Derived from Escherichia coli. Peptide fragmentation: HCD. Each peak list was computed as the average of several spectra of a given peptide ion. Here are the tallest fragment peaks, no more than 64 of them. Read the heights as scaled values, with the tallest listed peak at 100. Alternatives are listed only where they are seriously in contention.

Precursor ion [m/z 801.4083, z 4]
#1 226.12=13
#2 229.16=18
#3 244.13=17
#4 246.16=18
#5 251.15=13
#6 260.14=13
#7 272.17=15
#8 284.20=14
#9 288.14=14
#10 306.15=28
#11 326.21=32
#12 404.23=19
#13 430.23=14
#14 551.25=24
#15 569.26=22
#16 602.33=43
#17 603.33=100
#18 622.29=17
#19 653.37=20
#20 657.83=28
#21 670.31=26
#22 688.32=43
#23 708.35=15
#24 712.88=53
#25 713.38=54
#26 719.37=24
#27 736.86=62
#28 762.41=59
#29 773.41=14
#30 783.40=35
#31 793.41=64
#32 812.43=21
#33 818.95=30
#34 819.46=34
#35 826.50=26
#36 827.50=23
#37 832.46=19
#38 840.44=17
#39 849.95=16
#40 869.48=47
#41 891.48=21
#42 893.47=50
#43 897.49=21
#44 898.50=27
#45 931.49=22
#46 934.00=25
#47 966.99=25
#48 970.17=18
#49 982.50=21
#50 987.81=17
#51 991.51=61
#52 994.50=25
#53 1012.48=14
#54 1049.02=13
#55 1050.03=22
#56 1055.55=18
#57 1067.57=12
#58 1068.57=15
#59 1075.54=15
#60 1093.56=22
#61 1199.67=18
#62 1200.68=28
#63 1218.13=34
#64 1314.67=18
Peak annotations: 246.16 [y(2) +AR] | 719.37 [y(6)] | 832.46 [y(7) +L] | 712.88 [y(12)++] | 762.41 [y(13)++ +V] | 818.95 [y(14)++ +L] | 869.48 [y(15)++ +T] | 934.00 [y(16)++ +E] | 991.51 [y(17)++ +D] | 1055.55 [y(18)++ +Q] | 1218.13 [y(21)++ +PEV] | 812.43 [y(21)+++] | 931.49 [y(25)+++] | 569.26 [b(6)] | 994.50 [b(10)] | 1093.56 [b(11) +V] | 982.50 [y(17)-H2O++] | 551.25 [b(6)-H2O] | 622.29 [b(7)-H2O] | 1075.54 [b(11)-H2O] | 1049.02 [b(20)-NH3++] | 713.38 [y(12)++ M+1] | 819.46 [y(14)++ M+1]
Candidate peptides:
1. Q[-17.0265]LADGTAKPEVQDETLVTYAEKLSKEEAR | confident, 99%
Molecular formula: C138H224N36O51 | Monoisotopic mass: 3201.6041 Da | Cleavages seen: 14 of 28 | Protein match: Methionyl-tRNA formyltransferase (fmt, P23882) | Taxon: Escherichia coli | Stretches of unproven order: Q1-D4, G5-T6, A7-K8, P9-E10, T18-K22, S24-E27, A28-R29